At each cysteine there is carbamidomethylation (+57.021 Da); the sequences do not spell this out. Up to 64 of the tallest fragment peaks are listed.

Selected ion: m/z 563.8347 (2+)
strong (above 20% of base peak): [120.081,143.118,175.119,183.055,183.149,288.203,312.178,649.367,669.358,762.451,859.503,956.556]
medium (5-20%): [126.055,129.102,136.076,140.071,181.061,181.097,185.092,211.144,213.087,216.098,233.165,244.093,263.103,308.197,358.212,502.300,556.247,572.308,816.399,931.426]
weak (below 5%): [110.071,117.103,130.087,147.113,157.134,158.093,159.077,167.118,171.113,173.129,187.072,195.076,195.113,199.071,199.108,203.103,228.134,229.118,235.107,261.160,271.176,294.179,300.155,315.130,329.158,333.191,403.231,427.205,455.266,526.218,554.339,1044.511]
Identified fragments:
- 175.119: y1 +R
- 288.203: y2 +L
- 403.231: y3 +D
- 502.300: y4 +V
- 649.367: y5 +F
- 762.451: y6 +L
- 859.503: y7 +P
- 956.556: y8 +P
- 171.113: b2 +GI
- 158.093: y1-17
- 271.176: y2-17
- 143.118: a2
- 167.118: internal PP-28
- 183.149: internal IP-28
- 195.113: internal PP
- 211.144: internal IP
- 229.118: internal DL
- 233.165: internal LF-28
- 261.160: internal LF
- 308.197: internal IPP
- 358.212: internal PLF
- 455.266: internal PPLF
- 572.308: internal PLFVD
- 669.358: internal PPLFVD
- 120.081: F immonium
Plausible peptides:
* GIPPLFVDLR (0.99)
Chemical formula: C54H87N13O13; Monoisotopic mass: 1125.6546 Da; Precursor mass error: +0.2 ppm; Share of listed intensity explained: 66%; Backbone bonds with an ion: 8 of 9; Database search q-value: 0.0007; Observed mass: 1125.655 Da

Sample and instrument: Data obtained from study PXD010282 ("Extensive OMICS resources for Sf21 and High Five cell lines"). The study covers Spodoptera frugiperda and Trichoplusia ni. Sample details: strain: Sf21; material: cells; extract: tryptic peptides, high pH reversed-phase prefractionated; method: MaxQuant Andromeda peak list, HCD FTMS. The protein sample was treated with trypsin for digestion. Processing: isotope clusters collapsed and converted to charge 1; other peaks left as measured.